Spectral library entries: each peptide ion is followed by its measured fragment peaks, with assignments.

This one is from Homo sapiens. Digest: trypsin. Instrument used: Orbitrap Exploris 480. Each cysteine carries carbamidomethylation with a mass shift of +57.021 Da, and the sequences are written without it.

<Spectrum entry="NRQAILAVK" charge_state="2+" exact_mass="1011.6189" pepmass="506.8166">
<mz_values>110.072 115.050 120.081 127.050 127.087 128.134 129.102 130.086 131.138 132.148 136.062 136.076 145.061 147.113 155.081 157.061 167.118 169.134 171.149 175.072 175.119 181.385 187.071 197.129 200.085 201.124 203.067 204.135 212.104 228.080 228.171 246.181 254.150 291.167 301.060 317.219 325.151 334.714 343.106 343.162 348.712 360.187 370.233 375.717 384.229 394.176 397.642 420.993 453.219 470.248 470.675 493.245 498.305 513.314 555.338 583.331 602.366 654.370 668.424 696.414 739.456 767.452 838.527 866.521</mz_values>
<intensity_values>4 4 4 4 6 4 59 43 5 4 4 18 4 84 7 7 4 12 5 9 7 4 4 6 24 4 5 8 4 10 5 25 7 12 4 13 7 5 21 7 11 6 6 4 8 9 4 6 5 10 6 7 5 7 4 42 6 7 8 40 24 100 34 41</intensity_values>
<label>"" "" "" "" "" "" "y1-H2O" "y1-NH3" "" "" "" "" "" "y1" "" "" "" "" "" "" "" "" "" "" "" "" "" "" "" "" "y2-H2O" "y2" "" "" "" "y3" "" "" "" "" "b6++" "" "" "b7-NH3++" "b7++" "" "" "" "b4-NH3" "b4" "" "" "prec-NH3++" "" "a5" "b5" "" "" "a6" "b6" "a7" "b7" "a8" "b8"</label>
</Spectrum>
Assignment confidence: 95%

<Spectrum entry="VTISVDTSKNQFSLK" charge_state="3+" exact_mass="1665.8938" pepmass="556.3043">
<mz_values>111.091 120.081 128.107 129.102 130.086 138.091 147.113 147.119 155.118 159.113 173.128 183.112 187.108 187.144 197.128 201.123 215.102 215.139 216.133 217.082 260.196 282.181 284.160 296.197 302.135 302.170 347.228 383.228 403.184 415.218 476.266 494.298 526.788 575.300 575.794 584.303 622.355 624.831 625.332 633.837 668.349 677.353 719.371 724.888 733.895 734.396 736.396 775.413 784.418 860.411 864.490 951.525 1007.478 1021.482 1052.570 1094.510 1095.510 1121.557 1149.590 1167.600 1207.602 1266.668 1353.700 1579.590</mz_values>
<intensity_values>4 7 40 23 12 6 33 3 8 32 85 14 15 60 3 62 3 20 3 7 12 4 5 5 12 7 16 7 3 5 3 8 18 6 6 26 5 4 5 26 12 100 3 8 43 45 20 7 31 3 12 24 4 3 19 3 4 3 6 42 4 10 20 3</intensity_values>
<label>"" "imm F" "" "y1-H2O" "y1-NH3" "" "y1" "" "" "SV-CO internal" "a2" "b2-H2O" "SV internal" "TI-CO internal" "TI-H2O internal" "b2" "VD internal" "TI internal" "SK internal" "DT internal" "y2" "" "TIS-H2O internal" "b3-H2O" "SVD internal" "TIS internal" "y3" "b4-H2O" "SVDT internal" "ISVD internal" "y8++" "y4" "y9++" "y10-H2O++" "y10-NH3++" "y10++" "y5" "y11-H2O++" "y11-H2O++ iso1" "y11++" "y12-H2O++" "y12++" "y6-NH3" "y13-H2O++" "y13++" "y13++ iso1" "y6" "y14-H2O++" "y14++" "" "y7" "y8" "" "" "y9" "" "" "" "y10-H2O" "y10" "" "y11" "y12" ""</label>
</Spectrum>
Assignment confidence: 99%